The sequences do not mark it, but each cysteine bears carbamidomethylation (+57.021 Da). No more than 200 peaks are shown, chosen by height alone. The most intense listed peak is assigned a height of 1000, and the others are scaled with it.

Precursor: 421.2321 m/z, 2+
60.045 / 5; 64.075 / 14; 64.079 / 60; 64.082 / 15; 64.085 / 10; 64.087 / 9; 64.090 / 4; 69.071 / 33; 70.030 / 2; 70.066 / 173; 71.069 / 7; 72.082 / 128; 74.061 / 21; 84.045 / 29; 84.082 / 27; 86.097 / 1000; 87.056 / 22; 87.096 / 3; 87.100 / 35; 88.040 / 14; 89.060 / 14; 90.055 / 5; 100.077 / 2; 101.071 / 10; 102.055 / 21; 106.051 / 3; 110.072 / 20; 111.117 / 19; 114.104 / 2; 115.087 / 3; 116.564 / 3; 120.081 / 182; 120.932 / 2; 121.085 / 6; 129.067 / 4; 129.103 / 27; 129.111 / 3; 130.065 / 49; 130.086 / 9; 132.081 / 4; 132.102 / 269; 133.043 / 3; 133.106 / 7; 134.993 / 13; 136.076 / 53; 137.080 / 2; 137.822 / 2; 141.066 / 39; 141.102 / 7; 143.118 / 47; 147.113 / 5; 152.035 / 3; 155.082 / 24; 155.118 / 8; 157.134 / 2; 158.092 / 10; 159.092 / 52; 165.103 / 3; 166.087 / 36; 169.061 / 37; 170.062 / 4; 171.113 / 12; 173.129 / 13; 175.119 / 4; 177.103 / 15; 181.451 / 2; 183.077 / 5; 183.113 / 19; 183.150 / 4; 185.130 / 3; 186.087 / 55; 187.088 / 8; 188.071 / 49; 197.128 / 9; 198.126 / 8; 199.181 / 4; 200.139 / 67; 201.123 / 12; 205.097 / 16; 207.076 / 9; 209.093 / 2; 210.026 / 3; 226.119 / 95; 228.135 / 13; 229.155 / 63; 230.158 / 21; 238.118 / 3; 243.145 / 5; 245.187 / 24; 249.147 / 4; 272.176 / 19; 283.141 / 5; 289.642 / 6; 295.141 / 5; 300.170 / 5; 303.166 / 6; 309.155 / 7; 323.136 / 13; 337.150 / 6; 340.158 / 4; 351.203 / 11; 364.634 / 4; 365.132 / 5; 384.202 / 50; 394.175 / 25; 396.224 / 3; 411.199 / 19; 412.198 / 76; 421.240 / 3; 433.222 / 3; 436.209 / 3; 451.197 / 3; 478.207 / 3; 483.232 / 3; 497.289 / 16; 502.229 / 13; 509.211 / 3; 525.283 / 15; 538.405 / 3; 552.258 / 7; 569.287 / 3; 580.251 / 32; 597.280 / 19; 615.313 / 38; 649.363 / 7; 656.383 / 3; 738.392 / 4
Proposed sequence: ANPGAWIL - strong
Precursor mass error: +0.3 ppm
Cleavages seen: 6 of 7
Precursor neutral mass: 840.450 Da
Termini: one end was not made by the enzyme
Ions assigned: 86.097 is imm. L/I | 132.102 is y1 | 70.066 is imm. P | 226.119 is internal PGA | 412.198 is internal PGAW | 186.087 is b2 | 159.092 is imm. W | 169.061 is b2-NH3 | 87.100 is imm. L/I iso1 | 580.251 is b6-NH3 | 394.175 is b5-NH3 | 155.082 is internal PG | 245.187 is y2 | 87.056 is imm. N | 272.176 is internal WI-CO | 597.280 is b6 | 411.199 is b5 | 525.283 is internal PGAWI | 323.136 is b4-NH3 | 158.092 is a2 | 101.071 is internal GA-CO | 71.069 is imm. P iso1 | 133.106 is y1 iso1 | 300.170 is internal WI | 283.141 is b3 | 129.067 is internal GA | 340.158 is b4 | 569.287 is a6 | 656.383 is y6

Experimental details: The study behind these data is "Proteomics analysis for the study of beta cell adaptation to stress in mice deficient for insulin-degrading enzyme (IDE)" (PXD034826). Taxon: Mus musculus. The sample was digested using trypsin. Acquisition was done on timsTOF. Fragment m/z values are singly charged equivalents where a charge could be assigned, and as recorded otherwise.